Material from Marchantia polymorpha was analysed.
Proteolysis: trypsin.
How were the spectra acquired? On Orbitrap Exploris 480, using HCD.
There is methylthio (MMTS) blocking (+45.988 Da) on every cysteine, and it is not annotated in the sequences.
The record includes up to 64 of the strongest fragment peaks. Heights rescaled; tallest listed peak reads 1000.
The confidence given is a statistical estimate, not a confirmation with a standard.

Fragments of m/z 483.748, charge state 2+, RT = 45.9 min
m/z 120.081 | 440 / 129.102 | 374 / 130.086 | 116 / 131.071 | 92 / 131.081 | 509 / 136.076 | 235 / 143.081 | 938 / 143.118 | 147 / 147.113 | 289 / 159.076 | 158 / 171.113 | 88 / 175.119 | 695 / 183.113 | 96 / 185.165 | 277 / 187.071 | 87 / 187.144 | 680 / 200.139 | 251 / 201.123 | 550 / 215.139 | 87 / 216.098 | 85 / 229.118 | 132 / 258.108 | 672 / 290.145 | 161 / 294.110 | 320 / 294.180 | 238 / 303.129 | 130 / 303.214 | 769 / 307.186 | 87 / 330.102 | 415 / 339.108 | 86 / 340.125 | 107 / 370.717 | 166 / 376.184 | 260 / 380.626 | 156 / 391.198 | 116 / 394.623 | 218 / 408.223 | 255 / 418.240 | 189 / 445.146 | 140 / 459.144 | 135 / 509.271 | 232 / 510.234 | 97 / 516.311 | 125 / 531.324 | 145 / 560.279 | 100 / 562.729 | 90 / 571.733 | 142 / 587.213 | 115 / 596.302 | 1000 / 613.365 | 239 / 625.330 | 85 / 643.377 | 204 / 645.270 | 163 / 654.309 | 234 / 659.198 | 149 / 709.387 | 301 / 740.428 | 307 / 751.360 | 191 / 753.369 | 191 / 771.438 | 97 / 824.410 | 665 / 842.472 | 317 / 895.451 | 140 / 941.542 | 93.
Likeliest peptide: AADISTNFK
ID confidence: 0.99
Also possible: none in contention
Elemental formula: C42H67N11O15 | Monoisotopic mass: 965.4818 Da | Explained intensity: 37% | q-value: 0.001 | Neutral mass: 965.481 Da | Termini: one end was not made by the enzyme | Residues the ladder does not order: none
Peak assignments: {"y1": 147.113, "y2": 294.180, "y3": 408.223, "y4": 509.271, "y5": 596.302, "y6": 709.387, "y7": 824.410, "y8": 895.451, "b2": 143.081, "b3": 258.108, "y1-18": 129.102, "y1-17": 130.086, "y3-17": 391.198, "y5-17^2+": 290.145, "internal STN": 303.129, "imm. F": 120.081}